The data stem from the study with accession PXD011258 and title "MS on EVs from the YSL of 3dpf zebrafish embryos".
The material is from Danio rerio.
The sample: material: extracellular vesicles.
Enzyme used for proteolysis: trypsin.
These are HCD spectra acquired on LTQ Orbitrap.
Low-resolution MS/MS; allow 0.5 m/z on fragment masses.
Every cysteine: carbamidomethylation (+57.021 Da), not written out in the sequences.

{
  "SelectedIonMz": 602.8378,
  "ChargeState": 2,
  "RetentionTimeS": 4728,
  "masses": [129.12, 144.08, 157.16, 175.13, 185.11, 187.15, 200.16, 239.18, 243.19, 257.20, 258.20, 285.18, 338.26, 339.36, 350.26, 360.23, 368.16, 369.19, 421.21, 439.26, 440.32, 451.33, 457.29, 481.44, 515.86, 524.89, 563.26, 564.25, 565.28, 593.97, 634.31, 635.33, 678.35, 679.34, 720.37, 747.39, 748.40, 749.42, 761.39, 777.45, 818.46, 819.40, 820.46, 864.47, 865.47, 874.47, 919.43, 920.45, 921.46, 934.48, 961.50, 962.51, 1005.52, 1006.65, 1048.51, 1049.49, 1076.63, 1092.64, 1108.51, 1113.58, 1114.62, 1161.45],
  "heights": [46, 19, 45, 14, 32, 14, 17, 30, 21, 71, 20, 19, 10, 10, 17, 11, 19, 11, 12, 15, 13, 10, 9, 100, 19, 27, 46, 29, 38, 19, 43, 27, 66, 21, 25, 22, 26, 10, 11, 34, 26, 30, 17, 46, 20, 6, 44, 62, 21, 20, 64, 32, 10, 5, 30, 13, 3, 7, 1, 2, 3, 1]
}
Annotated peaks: 175.13 -> y1+ +R | 338.26 -> y2+ +Y | 451.33 -> y3+ +L | 565.28 -> y4+ +N | 678.35 -> y5+ +L | 777.45 -> y6+ +V | 864.47 -> y7+ +S | 961.50 -> y8+ +P | 481.44 -> y8++ | 1048.51 -> y9+ +S | 524.89 -> y9++ | 157.16 -> b2+ +GV | 129.12 -> a2+ | 593.97 -> parent-H2O++ | 679.34 -> y5+ isotope | 865.47 -> y7+ isotope | 962.51 -> y8+ isotope | 1049.49 -> y9+ isotope
Shortlist:
  GVSPSVLNLYR (0.99)
Modified residues: none
Elemental formula: C54H89N15O16
Mass error: -0.1 ppm
Backbone bonds with an ion: 9 of 10
Source protein: Vitellogenin 2 (vtg2, Q1MTC4)
Species: Danio rerio
Neutral mass: 1203.661 Da
Stretches of unproven order: G1-V2